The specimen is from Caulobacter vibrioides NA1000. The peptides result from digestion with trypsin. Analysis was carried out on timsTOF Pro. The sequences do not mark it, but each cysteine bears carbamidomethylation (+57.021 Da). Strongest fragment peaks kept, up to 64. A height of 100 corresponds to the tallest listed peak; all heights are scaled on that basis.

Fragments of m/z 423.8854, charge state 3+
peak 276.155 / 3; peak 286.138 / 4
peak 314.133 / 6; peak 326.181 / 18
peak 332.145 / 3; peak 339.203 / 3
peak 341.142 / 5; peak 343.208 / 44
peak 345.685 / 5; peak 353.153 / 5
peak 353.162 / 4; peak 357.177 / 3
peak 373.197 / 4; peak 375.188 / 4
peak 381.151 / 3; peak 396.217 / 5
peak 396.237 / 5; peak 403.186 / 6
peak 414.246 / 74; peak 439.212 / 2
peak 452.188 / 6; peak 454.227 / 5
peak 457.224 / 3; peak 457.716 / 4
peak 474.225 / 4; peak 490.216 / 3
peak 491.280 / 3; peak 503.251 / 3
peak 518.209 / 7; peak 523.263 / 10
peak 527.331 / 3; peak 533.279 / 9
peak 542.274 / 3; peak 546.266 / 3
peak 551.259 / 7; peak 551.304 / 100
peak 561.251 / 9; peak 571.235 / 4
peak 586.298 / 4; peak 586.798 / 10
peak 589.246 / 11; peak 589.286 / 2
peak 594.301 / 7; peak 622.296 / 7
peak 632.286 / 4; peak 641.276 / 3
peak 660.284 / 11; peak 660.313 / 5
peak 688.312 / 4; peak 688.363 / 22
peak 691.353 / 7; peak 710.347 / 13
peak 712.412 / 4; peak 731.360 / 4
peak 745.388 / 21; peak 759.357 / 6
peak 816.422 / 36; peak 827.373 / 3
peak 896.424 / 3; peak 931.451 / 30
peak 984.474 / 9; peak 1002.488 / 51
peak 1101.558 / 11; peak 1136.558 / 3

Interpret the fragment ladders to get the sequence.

Precursor at m/z 423.8854 and 3+, hence neutral mass 1268.634 Da.

y series | from C-terminus | start H2O + H+ (19.018):
y 343.208: +324.190 = a gap that this step does not resolve
y 414.246: +71.038 = A
y 551.304: +137.058 = H
y 688.363: +137.059 = H
y 745.388: +57.025 = G
y 816.422: +71.034 = A
y 931.451: +115.029 = D
y 1002.488: +71.037 = A
y 1101.558: +99.070 = V
Gap between the last y ion and the whole peptide (MH+): 168.08 = a gap (could be A + P, in either order)

b fragments, read from the N-terminus, starting with one proton (1.007):
b 339.203: +338.196 = a gap that this step does not resolve
b 454.227: +115.024 = D

These steps get as far as {168.08}VADAGHHA{324.190}, leaving the gaps open.

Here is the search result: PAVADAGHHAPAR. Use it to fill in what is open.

- PA: calculated 168.090, observed 168.08
- PAR: calculated 324.191, observed 324.190
Calculated mass 1268.637 Da; observed 1268.634 Da.

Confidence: 99%
Ions assigned: 276.155 -> y5++; 286.138 -> VAD internal; 326.181 -> y3-NH3; 332.145 -> GHH internal; 339.203 -> b4; 343.208 -> y3; 357.177 -> AVAD internal; 373.197 -> y7++; 381.151 -> DAGH internal; 396.237 -> y4-H2O; 403.186 -> AGHH internal; 414.246 -> y4; 454.227 -> b5; 457.224 -> y9-H2O++; 457.716 -> y9-NH3++; 542.274 -> y11-H2O++; 551.304 -> y5; 586.798 -> y12++; 688.363 -> y6; 745.388 -> y7; 816.422 -> y8; 931.451 -> y9; 984.474 -> y10-H2O; 1002.488 -> y10; 1101.558 -> y11